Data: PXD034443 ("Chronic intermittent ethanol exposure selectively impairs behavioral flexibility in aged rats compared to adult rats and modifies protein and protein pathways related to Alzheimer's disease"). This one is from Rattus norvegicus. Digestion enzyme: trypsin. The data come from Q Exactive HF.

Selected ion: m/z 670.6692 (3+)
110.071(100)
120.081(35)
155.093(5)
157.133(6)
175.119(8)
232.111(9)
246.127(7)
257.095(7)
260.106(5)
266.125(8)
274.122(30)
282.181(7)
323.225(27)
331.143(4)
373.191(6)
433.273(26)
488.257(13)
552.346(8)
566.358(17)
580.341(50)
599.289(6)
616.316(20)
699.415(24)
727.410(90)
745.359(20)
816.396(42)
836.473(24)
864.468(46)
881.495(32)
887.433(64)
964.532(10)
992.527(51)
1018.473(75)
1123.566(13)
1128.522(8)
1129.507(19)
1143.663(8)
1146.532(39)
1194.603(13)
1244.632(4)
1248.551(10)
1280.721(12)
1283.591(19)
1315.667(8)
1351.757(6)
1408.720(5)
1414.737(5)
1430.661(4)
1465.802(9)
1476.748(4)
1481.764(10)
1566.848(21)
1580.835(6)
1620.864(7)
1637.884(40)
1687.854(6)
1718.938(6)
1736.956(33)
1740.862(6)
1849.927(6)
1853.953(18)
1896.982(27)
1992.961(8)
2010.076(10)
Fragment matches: 175.119 = y1 +R, 488.257 = y5, 616.316 = y6 +Q, 745.359 = y7 +E, 816.396 = y8 +A, 887.433 = y9 +A, 1018.473 = y10 +M, 1146.532 = y11 +Q, 1283.591 = y12 +H, 1430.661 = y13 +F, 433.273 = b1 +(+304.21)-Q, 580.341 = b2 +F, 727.410 = b3 +F, 864.468 = b4 +H, 992.527 = b5 +Q, 1123.566 = b6 +M, 1194.603 = b7 +A, 599.289 = y6-NH3, 1128.522 = y11-H2O, 1129.507 = y11-NH3, 552.346 = a2, 699.415 = a3, 836.473 = a4, 964.532 = a5, 232.111 = internal QM-CO, 260.106 = internal QM, 266.125 = internal HQ, 274.122 = internal MAA, 331.143 = internal QMA, 110.071 = immonium H, 120.081 = immonium F
Sequence: (+304.21)-QFFHQMAAEQGQAGR, 99%
Elemental formula: C81[13C]7H133N25[15N]2O25S | Precursor error: -0.2 ppm | Explained intensity: 69% | Protein: Proline dehydrogenase (Prodh, F1MAR6) | Protein positions: 282-296 | Taxon: Rattus norvegicus | Precursor neutral mass: 2008.986 Da | Order not fixed by the main ion series: G11-G14